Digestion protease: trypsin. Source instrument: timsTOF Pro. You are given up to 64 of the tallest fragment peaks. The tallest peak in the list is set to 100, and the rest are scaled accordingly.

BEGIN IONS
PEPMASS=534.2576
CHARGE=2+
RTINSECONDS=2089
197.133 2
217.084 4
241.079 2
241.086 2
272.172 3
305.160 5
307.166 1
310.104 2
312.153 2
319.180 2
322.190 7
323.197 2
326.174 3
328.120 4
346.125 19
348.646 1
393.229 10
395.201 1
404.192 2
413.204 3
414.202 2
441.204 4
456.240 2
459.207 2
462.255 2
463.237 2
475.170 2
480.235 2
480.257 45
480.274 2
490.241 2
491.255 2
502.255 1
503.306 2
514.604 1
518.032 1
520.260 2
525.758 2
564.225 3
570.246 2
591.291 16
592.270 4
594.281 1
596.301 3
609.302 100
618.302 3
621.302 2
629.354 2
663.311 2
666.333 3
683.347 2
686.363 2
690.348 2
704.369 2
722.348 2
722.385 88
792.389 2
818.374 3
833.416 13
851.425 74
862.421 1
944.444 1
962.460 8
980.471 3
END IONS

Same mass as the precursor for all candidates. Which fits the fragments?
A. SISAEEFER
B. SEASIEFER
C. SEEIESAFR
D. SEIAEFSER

C fits best.

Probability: 0.99
Peak annotations: y2 (322.190), y3 (393.229), y4 (480.257), y5 (609.302), y6 (722.385), y7 (851.425), y8 (980.471), b2 (217.084), b3 (346.125), b4 (459.207), y2-NH3 (305.160), y4-H2O (462.255), y4-NH3 (463.237), y5-H2O (591.291), y5-NH3 (592.270), y6-H2O (704.369), y7-H2O (833.416), y8-H2O (962.460), b3-H2O (328.120), b4-H2O (441.204), b5-H2O (570.246)